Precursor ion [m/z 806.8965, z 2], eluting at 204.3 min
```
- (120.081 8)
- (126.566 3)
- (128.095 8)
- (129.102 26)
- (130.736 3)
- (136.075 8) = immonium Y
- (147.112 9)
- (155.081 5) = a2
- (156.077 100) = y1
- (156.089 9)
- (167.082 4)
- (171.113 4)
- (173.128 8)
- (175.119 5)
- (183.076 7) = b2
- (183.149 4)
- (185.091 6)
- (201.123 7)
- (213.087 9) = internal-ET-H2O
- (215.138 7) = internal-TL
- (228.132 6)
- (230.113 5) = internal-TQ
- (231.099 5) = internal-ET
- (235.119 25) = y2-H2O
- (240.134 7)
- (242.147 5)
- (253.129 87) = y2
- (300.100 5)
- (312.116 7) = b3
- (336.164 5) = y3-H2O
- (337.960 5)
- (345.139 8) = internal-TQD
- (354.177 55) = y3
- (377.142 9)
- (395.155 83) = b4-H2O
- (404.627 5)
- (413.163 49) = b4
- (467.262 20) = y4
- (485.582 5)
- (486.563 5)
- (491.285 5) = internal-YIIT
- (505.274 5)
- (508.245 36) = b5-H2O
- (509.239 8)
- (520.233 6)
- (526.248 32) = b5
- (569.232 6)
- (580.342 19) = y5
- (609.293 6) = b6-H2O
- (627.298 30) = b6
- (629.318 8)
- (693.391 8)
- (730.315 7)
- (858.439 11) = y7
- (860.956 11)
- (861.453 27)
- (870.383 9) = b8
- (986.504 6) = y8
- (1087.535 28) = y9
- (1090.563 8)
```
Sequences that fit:
1. (-17.03)-QAETLTQDYIITPH, probability 0.99
Mods: cyclisation to pyroglutamate on the N-terminus | Error: +0.2 ppm | Cleavages seen: 12 of 13 | Protein match: WD repeat-containing protein 70 (WDR70, Q9NW82) | Position in protein: 521-534 | Species: Homo sapiens | Residues whose order the peaks leave open: Q1-A2

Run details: The material is from Homo sapiens. The method of fragmentation was HCD.